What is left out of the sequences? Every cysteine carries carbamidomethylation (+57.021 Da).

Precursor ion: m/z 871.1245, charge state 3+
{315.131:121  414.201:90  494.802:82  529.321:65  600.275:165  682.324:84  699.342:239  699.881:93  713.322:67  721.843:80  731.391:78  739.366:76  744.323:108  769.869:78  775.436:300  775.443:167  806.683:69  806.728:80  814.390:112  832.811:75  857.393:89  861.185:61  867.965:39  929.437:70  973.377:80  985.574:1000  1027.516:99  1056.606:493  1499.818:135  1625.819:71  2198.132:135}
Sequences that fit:
1. ENAVWVDGQLTGN(deam)GLAPIPFAELAK (80%)
Peak identities: 315.131 -> b3 | 414.201 -> b4 | 600.275 -> b5 | 682.324 -> b6-17 | 699.342 -> b6 | 699.881 -> y14^2 | 775.436 -> y7 | 985.574 -> y9 | 1056.606 -> y10 | 1499.818 -> y15 | 2198.132 -> y21

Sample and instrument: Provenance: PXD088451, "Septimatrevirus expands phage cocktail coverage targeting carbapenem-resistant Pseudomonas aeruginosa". Cleaved with trypsin. Which instrument? timsTOF HT.